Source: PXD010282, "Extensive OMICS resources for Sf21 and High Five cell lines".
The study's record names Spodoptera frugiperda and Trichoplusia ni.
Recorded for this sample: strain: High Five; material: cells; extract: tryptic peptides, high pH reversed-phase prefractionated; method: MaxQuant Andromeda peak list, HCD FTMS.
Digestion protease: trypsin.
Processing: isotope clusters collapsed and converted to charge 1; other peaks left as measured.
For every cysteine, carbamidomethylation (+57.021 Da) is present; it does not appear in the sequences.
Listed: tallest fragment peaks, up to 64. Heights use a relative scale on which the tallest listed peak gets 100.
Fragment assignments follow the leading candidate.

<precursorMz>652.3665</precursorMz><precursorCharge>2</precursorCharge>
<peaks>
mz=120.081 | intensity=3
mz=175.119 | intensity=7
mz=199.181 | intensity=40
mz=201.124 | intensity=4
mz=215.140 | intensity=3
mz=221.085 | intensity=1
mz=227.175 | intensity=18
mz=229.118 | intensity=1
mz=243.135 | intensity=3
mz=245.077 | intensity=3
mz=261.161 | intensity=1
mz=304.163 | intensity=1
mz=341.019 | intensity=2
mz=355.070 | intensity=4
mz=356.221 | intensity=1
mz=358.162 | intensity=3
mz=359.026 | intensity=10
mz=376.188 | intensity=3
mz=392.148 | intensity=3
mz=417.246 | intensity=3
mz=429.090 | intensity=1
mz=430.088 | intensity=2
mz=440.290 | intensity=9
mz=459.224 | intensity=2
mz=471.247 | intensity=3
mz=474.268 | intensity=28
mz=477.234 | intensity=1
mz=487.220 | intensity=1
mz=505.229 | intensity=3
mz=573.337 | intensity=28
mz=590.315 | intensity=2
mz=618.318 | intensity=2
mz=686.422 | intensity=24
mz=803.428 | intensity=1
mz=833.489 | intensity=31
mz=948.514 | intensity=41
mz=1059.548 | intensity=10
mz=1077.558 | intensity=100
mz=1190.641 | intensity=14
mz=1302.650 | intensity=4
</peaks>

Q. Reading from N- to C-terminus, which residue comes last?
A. Arginine, R.

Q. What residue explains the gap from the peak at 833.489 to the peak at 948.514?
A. Difference 115.025, in line with aspartate (D) (residue mass 115.027).

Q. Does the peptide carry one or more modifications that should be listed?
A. No, nothing to report.

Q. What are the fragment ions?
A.
1077.558,y9
948.514,y8
199.181,a2
833.489,y7
474.268,y4
573.337,y5
686.422,y6
227.175,b2
1190.641,y10
1059.548,y9-H2O
175.119,y1
358.162,internal-LED
505.229,internal-LEDF
392.148,internal-EDF
120.081,imm(F)
215.140,internal-LE-CO
417.246,y3
245.077,internal-ED
376.188,internal-DFL
471.247,b4
243.135,internal-LE
618.318,b5
304.163,y2
356.221,b3
261.161,internal-FL

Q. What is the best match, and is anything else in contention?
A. LLEDFLVGLER (0.99)

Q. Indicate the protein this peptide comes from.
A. Integrator complex subunit 6 (LOC113496488, A0A7E5VT57, Trichoplusia ni), residues 972 to 982.

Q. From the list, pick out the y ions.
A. y1, y2, y3, y4, y5, y6, y7, y8, y9 and y10.